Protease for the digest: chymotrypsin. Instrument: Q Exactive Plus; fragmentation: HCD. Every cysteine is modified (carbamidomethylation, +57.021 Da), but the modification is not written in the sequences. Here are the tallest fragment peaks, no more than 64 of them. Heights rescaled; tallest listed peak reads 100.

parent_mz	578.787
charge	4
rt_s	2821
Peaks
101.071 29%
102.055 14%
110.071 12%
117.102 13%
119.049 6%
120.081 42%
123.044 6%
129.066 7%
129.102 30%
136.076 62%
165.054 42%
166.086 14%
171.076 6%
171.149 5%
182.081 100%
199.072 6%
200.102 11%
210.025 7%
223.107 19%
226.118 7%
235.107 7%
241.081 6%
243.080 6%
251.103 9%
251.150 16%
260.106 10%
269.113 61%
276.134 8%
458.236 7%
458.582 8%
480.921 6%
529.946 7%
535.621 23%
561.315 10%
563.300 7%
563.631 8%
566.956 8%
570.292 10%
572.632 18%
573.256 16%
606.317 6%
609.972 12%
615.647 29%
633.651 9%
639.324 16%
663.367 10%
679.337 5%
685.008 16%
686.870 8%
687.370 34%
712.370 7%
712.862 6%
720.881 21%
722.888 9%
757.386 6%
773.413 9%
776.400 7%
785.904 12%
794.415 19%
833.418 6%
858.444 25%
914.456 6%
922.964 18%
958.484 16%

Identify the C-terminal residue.
Y, that is, tyrosine.

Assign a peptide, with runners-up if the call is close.
SGNKADLANKRAVDFQEAQSY - 0.99

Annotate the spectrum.
m/z 182.081: y1
m/z 136.076: imm(Y)
m/z 269.113: y2
m/z 120.081: imm(F)
m/z 101.071: imm(Q)
m/z 615.647: b17^3+
m/z 858.444: b16^2+
m/z 720.881: b14^2+
m/z 794.415: b15^2+
m/z 922.964: b17^2+
m/z 572.632: b16^3+
m/z 958.484: b18^2+
m/z 639.324: b18^3+
m/z 573.256: b6
m/z 102.055: imm(E)
m/z 785.904: b15-NH3^2+
m/z 200.102: int(AQ)
m/z 663.367: b13^2+
m/z 251.103: y2-H2O
m/z 276.134: int(FQ)
m/z 458.236: b5
m/z 529.946: b15^3+
m/z 712.370: b14-NH3^2+
m/z 480.921: b14^3+
m/z 757.386: b8
m/z 914.456: b17-NH3^2+

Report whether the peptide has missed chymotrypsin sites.
2 missed, following L7 and F15.

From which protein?
Ras-related protein Rab-5A (RAB5A, P20339), residues 131 to 151.

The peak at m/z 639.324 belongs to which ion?
m/z 639.324, ion b18^3+, the first 18 residues (SGNKADLANKRAVDFQEA), charge 3+.

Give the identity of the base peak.
mz=182.081; ion=y1; description=the last residue (Y), charge 1+